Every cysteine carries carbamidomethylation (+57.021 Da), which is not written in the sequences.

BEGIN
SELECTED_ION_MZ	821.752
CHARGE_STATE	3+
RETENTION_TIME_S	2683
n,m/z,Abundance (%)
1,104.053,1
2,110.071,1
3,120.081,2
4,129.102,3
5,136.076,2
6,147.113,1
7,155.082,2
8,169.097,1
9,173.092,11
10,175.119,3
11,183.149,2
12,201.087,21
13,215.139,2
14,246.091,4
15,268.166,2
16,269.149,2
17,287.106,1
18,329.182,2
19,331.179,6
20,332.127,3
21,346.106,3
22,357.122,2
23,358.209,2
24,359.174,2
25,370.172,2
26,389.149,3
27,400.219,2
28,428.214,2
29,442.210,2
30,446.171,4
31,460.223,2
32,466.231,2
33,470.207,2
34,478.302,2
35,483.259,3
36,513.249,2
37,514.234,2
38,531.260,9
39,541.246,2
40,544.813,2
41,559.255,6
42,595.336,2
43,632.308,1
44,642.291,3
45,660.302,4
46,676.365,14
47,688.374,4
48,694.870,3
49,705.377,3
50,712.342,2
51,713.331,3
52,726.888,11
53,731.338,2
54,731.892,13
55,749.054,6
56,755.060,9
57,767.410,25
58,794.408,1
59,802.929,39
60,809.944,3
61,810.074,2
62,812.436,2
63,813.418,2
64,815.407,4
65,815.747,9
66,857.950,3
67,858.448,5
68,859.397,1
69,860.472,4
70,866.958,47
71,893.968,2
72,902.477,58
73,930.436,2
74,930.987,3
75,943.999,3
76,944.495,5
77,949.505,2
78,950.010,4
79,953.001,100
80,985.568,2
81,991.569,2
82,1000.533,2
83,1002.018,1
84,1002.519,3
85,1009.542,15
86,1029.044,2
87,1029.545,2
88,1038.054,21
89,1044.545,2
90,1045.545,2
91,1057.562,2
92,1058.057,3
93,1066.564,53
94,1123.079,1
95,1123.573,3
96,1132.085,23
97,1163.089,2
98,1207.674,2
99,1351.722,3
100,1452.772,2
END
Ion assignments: y1 at 175.119, y10^2+ at 544.813, y11^2+ at 595.336, y12^2+ at 688.374, y13^2+ at 731.892, y14^2+ at 767.410, y15^2+ at 802.929, y16^2+ at 866.958, y17^2+ at 902.477, y18^2+ at 953.001, y19^2+ at 1009.542, y20^2+ at 1038.054, y21^2+ at 1066.564, y22^2+ at 1132.085, y22^3+ at 755.060, b2 at 201.087, b3 at 332.127, b4 at 389.149, b5 at 446.171, b6 at 559.255, b7 at 660.302, b8 at 731.338, b9 at 859.397, b10 at 930.436, y15-17^2+ at 794.408, y16-18^2+ at 857.950, y16-17^2+ at 858.448, y17-17^2+ at 893.968, y18-18^2+ at 943.999, y18-17^2+ at 944.495, y19-18^2+ at 1000.533, y20-18^2+ at 1029.044, y20-17^2+ at 1029.545, y21-18^2+ at 1057.562, y21-17^2+ at 1058.057, y22-18^2+ at 1123.079, y22-17^2+ at 1123.573, b6-18 at 541.246, b7-18 at 642.291, b8-18 at 713.331, a2 at 173.092, a6 at 531.260, a7 at 632.308, prec-18^3+ at 815.747, int(LT) at 215.139, int(MGG) at 246.091, int(VTQ) at 329.182, int(MGGL) at 359.174, Imm-M at 104.053
ID: AEMGGLTAQAASWTGTVTARVTQR 0.99
Molecular formula: C103H171N33O35S
Theoretical neutral mass: 2462.2336 Da
Bond coverage: 14 of 23
Measured neutral mass: 2462.234 Da
Residues whose order the peaks leave open: A1-E2, G15-Q23

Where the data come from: Fragmentation: HCD. No biological sample was used; the peptides were synthesised.